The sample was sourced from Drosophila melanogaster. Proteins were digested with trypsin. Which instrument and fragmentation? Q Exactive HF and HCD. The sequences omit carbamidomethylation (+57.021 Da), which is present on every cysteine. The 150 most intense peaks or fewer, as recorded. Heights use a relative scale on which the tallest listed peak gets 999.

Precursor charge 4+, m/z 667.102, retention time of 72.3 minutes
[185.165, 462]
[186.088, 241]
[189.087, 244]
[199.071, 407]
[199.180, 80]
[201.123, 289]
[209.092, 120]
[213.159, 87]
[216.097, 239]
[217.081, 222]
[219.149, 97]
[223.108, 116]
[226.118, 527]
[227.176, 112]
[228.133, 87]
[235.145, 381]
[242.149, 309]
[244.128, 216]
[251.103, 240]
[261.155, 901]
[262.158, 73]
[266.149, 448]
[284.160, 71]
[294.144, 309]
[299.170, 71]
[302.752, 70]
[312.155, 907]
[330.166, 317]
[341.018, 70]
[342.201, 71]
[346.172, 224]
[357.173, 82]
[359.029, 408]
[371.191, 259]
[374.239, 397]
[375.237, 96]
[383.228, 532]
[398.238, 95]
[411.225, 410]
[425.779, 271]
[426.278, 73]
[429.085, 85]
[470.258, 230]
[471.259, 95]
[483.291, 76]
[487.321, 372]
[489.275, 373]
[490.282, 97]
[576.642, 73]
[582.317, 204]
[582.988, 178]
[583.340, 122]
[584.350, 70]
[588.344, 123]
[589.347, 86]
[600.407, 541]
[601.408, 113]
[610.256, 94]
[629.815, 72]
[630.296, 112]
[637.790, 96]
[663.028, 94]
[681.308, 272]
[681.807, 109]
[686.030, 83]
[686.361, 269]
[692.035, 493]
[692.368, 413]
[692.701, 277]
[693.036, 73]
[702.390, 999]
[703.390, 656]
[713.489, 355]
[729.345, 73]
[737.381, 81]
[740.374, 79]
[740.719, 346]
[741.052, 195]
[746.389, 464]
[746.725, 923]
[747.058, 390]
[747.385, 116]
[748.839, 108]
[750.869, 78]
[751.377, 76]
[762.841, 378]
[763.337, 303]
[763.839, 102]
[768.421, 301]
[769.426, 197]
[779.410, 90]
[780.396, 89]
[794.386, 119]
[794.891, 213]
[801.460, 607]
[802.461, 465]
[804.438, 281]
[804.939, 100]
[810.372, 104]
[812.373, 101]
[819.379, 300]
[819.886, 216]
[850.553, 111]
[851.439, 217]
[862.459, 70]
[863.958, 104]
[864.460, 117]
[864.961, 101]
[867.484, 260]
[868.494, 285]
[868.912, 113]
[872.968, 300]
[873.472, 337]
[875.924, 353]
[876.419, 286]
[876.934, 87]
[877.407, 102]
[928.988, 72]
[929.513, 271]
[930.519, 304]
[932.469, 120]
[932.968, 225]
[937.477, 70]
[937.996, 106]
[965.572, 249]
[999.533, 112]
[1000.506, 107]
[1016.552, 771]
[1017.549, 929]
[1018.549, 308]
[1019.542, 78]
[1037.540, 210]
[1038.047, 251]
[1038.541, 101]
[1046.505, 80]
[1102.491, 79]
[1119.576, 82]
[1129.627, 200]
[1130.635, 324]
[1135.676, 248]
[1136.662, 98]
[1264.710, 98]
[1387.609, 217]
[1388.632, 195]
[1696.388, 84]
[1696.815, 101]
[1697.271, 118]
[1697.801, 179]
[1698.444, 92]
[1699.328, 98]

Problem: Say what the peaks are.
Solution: 261.16 -> y2 | 374.24 -> y3 | 487.32 -> y4 | 600.41 -> y5 | 713.49 -> y6 | 850.55 -> y7 | 425.78 -> y7(2+) | 965.57 -> y8 | 483.29 -> y8(2+) | 1135.68 -> y10 | 1264.71 -> y11 | 804.44 -> y14(2+) | 872.97 -> y15(2+) | 582.32 -> y15(3+) | 663.03 -> y17(3+) | 1037.54 -> y18(2+) | 692.04 -> y18(3+) | 746.39 -> y19(3+) | 779.41 -> y20(3+) | 217.08 -> b2 | 330.17 -> b3 | 244.13 -> y2-NH3 | 863.96 -> y15-H2O(2+) | 199.07 -> b2-H2O | 312.16 -> b3-H2O | 411.23 -> b4-H2O | 189.09 -> a2 | 262.16 -> y2 M+1 | 426.28 -> y7(2+) M+1 | 601.41 -> y5 M+1 | 692.37 -> y18(3+) M+1 | 692.70 -> y18(3+) M+2 | 693.04 -> y18(3+) M+3 | 746.73 -> y19(3+) M+1 | 747.06 -> y19(3+) M+2 | 804.94 -> y14(2+) M+1 | 864.46 -> y15-H2O(2+) M+1 | 864.96 -> y15-H2O(2+) M+2 | 873.47 -> y15(2+) M+1 | 1038.05 -> y18(2+) M+1 | 1038.54 -> y18(2+) M+2

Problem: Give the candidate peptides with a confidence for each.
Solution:
* ESLVYSLEHTNQEGLDHILLLNK	99%

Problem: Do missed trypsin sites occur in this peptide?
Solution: Missed sites: 0.

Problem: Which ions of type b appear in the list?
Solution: b2 and b3.

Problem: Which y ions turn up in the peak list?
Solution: y2, y3, y4, y5, y6, y7, y8, y10, y11, y14, y15, y17, y18, y19 and y20.

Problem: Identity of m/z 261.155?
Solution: The peak at m/z 261.155 comes from y2, that is, the last 2 residues (NK), charge 1+.